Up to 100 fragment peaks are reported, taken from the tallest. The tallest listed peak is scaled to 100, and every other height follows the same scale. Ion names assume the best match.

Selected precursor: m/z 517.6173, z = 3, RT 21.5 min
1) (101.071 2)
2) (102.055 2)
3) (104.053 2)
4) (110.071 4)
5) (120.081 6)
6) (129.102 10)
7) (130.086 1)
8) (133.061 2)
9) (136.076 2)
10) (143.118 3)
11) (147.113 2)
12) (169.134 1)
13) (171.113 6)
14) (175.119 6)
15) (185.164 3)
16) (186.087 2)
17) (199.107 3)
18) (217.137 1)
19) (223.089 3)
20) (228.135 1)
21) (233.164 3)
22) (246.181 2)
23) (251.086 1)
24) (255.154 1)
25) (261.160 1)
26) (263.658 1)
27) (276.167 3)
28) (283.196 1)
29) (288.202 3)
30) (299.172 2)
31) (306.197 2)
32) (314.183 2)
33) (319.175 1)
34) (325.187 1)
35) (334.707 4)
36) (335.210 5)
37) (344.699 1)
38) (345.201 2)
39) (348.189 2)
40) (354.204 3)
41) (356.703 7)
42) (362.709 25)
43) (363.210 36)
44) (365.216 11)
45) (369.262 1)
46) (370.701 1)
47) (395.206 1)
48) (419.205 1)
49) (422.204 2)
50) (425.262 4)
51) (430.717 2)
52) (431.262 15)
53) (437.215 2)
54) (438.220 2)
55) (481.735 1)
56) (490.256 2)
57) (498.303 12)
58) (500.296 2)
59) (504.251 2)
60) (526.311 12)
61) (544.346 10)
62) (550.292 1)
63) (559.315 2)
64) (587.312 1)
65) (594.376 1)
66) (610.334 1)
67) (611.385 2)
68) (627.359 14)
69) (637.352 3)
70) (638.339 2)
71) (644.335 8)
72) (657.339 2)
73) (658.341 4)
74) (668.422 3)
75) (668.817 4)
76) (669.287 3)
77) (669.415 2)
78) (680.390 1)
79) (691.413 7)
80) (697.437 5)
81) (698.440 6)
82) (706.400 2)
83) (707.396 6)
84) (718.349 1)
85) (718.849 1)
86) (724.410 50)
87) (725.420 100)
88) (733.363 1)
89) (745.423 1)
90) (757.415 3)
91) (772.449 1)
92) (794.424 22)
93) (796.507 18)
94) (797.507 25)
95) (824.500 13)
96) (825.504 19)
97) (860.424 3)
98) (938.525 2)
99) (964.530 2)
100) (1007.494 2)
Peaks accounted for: y1 +K (147.11), y2 +V (246.18), y4 +GQ (431.26), y5 +I (544.35), y6 +F (691.41), y7 +C (794.42), y9 +GI (964.53), b2²⁺ +KK (129.10), b5 +DSQ (587.31), b6 +G (644.34), b7 +I (757.42), b8 +C (860.42), b8²⁺ (430.72), b9 +F (1007.49), b9²⁺ (504.25), y1-NH3 (130.09), b7-NH3²⁺ (370.70), b8-NH3²⁺ (422.20), a5 (559.32), immonium Q (101.07), immonium F (120.08)
First choice: KKDSQGICFIGQVK - 0.99
Elemental formula: C68H115N19O20S
Monoisotopic mass: 1549.8286 Da
Precursor error: +0.9 ppm
Cleavages seen: 9 of 13
Neutral mass: 1549.830 Da

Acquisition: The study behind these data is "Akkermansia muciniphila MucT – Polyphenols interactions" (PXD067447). Species sampled: Akkermansia muciniphila ATCC BAA-835. Sample details: strain: MucT (ATCC BAA-835); material: cells; medium: basal medium; treatment: vehicle control; time: 12 h. Protease used: trypsin. The mass spectrometer used was Orbitrap Exploris 480, with HCD as the fragmentation method.